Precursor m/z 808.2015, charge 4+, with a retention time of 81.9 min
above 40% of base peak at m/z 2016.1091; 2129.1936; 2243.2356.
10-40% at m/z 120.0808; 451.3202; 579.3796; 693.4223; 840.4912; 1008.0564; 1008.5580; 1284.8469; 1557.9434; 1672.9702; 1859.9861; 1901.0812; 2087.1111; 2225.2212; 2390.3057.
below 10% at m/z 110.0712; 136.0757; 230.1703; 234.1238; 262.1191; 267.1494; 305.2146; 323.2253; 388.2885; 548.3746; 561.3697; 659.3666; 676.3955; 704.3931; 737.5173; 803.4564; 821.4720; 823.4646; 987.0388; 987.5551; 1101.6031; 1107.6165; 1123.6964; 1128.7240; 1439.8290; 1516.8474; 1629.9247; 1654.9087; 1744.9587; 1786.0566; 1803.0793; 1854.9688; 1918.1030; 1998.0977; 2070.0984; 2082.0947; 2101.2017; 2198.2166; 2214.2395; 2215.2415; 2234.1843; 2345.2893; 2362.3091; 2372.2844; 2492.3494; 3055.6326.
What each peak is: y1 +K[TMTpro] at 451.3202, y2 +Q at 579.3796, y3 +N at 693.4223, y4 +F at 840.4912, y5 +F at 987.5551, y6 +N at 1101.6031, b1 +[TMTpro]-K[TMTpro] at 737.5173, b3 +K[TMTpro]D at 1284.8469, b6 +ASD at 1557.9434, b7 +D at 1672.9702, b8 +L at 1786.0566, b9 +D at 1901.0812, b10 +D at 2016.1091, b10^2+ at 1008.5580, b11 +L at 2129.1936, b12 +N at 2243.2356, b13 +F at 2390.3057, y2-H2O at 561.3697, y3-NH3 at 676.3955, y4-NH3 at 823.4646, b10-H2O at 1998.0977, b12-H2O at 2225.2212, b13-H2O at 2372.2844, a11 at 2101.2017, a12 at 2215.2415, a13 at 2362.3091, internal NF-CO at 234.1238, internal NF at 262.1191, imm(F) at 120.0808, tag ion at 305.2146
Matches:
#1 [TMTpro]-K[TMTpro]K[TMTpro]DASDDLDDLNFFNQK[TMTpro] [99%]
Modified residues: a TMTpro tag on the N-terminus, a TMTpro tag on K1, a TMTpro tag on K2 and a TMTpro tag on K17; Monoisotopic mass: 3228.7773 Da; Precursor mass error: -0.1 ppm; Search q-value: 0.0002; Observed mass: 3228.777 Da; Stretches of unproven order: K2-D3, A4-D6

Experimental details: Taxonomy: Rattus norvegicus. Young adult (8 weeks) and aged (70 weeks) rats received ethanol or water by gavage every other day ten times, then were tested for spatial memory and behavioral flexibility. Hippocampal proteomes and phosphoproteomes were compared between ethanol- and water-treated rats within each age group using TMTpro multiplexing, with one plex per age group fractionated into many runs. Sample details: material: hippocampus; time: young adult (8 weeks old at start); tmt mix: ethanol gavage and water gavage rats; fraction: 7. Proteins were cut into peptides with trypsin. Data acquired on Q Exactive HF.